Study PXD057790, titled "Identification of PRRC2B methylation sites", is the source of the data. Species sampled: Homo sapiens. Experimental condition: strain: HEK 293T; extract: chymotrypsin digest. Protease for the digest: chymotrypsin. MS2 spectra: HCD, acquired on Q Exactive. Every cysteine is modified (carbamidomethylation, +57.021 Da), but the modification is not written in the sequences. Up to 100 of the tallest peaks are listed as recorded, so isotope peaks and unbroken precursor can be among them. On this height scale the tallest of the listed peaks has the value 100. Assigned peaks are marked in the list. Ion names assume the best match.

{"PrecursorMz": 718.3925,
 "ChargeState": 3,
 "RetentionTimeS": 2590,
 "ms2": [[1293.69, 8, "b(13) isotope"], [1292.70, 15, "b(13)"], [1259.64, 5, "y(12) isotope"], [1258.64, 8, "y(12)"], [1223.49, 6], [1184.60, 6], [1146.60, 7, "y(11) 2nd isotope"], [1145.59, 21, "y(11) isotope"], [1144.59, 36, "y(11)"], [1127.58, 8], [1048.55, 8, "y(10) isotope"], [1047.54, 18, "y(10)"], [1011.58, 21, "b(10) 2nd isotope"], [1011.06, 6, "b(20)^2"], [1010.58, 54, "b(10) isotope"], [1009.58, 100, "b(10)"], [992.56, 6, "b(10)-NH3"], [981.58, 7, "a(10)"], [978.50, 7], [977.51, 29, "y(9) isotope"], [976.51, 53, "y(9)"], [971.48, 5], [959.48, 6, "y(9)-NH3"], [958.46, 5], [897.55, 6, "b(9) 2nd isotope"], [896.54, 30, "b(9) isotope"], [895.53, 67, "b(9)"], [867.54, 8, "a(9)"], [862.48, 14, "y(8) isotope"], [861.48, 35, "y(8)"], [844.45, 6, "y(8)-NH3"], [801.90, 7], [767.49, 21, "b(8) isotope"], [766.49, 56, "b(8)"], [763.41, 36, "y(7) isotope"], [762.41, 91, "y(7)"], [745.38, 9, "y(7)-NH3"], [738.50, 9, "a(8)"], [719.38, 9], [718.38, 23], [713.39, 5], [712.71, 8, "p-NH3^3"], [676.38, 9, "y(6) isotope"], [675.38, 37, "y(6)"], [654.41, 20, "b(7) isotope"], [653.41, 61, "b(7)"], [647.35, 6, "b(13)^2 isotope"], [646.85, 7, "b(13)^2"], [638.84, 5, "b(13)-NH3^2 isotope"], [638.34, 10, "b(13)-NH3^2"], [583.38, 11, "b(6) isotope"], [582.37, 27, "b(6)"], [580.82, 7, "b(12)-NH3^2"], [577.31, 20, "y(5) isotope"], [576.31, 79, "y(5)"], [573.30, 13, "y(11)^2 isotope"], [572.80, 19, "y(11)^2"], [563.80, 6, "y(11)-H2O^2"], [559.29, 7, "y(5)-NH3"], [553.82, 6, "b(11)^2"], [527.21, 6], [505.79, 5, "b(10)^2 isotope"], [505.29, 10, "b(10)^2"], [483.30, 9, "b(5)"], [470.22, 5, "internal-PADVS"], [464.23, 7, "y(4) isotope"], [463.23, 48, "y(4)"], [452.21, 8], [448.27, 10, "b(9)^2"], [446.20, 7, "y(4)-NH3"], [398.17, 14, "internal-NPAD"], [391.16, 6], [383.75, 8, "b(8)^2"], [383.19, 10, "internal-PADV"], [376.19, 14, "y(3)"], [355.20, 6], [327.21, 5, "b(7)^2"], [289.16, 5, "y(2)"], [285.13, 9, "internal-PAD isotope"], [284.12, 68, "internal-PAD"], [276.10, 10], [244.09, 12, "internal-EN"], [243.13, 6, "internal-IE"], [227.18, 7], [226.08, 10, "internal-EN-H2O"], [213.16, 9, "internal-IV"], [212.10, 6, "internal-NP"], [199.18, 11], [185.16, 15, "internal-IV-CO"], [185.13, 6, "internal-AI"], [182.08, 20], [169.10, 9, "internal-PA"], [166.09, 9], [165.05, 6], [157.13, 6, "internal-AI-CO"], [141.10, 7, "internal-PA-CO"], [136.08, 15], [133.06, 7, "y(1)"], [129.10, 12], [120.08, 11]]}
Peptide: AARAIVAIENPADVSVISSRN
Probability: 0.99
Monoisotopic mass: 2152.1600 Da
Backbone bonds with an ion: 16 of 20
Termini: one end was not made by the enzyme